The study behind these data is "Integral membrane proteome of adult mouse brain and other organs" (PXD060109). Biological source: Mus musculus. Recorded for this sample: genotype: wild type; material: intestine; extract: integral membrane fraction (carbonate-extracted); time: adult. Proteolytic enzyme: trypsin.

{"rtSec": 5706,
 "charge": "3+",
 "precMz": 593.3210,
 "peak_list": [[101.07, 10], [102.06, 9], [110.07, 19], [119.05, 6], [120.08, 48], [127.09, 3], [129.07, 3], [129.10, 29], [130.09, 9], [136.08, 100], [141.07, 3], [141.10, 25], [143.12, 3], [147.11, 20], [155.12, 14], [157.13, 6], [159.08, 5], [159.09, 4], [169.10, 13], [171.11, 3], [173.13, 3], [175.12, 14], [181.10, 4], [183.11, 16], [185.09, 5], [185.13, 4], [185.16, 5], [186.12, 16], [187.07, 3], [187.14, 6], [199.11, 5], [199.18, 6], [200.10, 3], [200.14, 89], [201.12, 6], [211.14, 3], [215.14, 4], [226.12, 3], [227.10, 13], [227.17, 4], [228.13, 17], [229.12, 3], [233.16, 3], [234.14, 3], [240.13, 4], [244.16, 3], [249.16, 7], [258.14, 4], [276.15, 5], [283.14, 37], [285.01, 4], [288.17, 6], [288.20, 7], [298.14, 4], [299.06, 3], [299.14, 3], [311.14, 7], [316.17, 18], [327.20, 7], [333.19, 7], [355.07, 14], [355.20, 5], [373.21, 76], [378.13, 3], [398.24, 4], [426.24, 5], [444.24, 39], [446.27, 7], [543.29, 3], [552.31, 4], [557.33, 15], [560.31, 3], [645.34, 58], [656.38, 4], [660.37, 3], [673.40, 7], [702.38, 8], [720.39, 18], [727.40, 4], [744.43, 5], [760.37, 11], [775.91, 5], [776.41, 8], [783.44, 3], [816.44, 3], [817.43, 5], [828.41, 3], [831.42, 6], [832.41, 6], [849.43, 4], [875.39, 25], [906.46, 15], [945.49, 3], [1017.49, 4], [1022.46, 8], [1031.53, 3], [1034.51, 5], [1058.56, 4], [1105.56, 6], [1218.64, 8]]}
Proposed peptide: NIFK[Carbamidomethyl]LAQGEYIAPEK
How sure: 75%
Observed mass: 1776.941 Da
Explained peaks:
- imm(Q), 101.07
- imm(E), 102.06
- imm(F), 120.08
- y1-H2O, 129.10
- y1-NH3, 130.09
- imm(Y), 136.08
- int(AP-CO), 141.10
- y1, 147.11
- int(LA-CO), 157.13
- int(GE-CO), 159.08
- int(AP), 169.10
- int(LA), 185.13
- int(GE), 187.07
- int(PE-CO), 199.11
- int(AQ), 200.10
- a2, 200.14
- int(PE), 227.10
- b2, 228.13
- y2-H2O, 258.14
- y2, 276.15
- int(APE), 298.14
- int(FK[Carbamidomethyl]), 333.19
- y3-H2O, 355.20
- y3, 373.21
- y4-H2O, 426.24
- y4, 444.24
- int(IFK[Carbamidomethyl]), 446.27
- b4-NH3, 543.29
- y5, 557.33
- b5-NH3, 656.38
- b5, 673.40
- y12²⁺, 702.38
- y6, 720.39
- b6, 744.43
- y13²⁺, 775.91
- y13²⁺+i, 776.41
- y7-H2O, 831.42
- y7-NH3, 832.41
- y7, 849.43
- y8, 906.46
- y9-NH3, 1017.49
- y9, 1034.51
- b9, 1058.56
- y10, 1105.56
- y11, 1218.64